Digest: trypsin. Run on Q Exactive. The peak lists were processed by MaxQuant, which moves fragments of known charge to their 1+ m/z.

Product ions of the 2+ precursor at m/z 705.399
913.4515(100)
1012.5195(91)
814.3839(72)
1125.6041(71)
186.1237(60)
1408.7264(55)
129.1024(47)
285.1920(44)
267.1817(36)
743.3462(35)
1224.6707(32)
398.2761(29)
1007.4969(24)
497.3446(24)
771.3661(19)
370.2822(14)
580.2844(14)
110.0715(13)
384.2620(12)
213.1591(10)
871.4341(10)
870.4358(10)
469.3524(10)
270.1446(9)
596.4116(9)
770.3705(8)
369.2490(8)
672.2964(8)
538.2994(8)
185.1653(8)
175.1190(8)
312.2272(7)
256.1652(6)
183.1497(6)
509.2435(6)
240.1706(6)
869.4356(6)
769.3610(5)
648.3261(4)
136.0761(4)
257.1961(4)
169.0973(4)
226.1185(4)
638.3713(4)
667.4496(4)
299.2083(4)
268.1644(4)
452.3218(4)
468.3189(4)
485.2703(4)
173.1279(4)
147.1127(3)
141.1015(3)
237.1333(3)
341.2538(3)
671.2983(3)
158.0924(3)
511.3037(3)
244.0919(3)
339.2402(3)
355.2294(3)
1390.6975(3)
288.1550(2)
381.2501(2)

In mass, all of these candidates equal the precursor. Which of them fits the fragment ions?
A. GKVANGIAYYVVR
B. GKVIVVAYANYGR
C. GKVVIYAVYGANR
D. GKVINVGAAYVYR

B.

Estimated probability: 99%
Labelled peaks: y8+ at 913.4515; y9+ at 1012.5195; y7+ at 814.3839; y10+ at 1125.6041; b2+ at 186.1237; b3+ at 285.1920; b3-H2O+ at 267.1817; y6+ at 743.3462; y11+ at 1224.6707; b4+ at 398.2761; b5+ at 497.3446; a4+ at 370.2822; y5+ at 580.2844; VI internal at 213.1591; a5+ at 469.3524; b6+ at 596.4116; VI-CO internal at 185.1653; y1+ at 175.1190; VIV internal at 312.2272; y4+ at 509.2435; immonium Y at 136.0761; a3+ at 257.1961; b2-NH3+ at 169.0973; b7+ at 667.4496; b3-NH3+ at 268.1644; KVI internal at 341.2538; y1-NH3+ at 158.0924; b4-NH3+ at 381.2501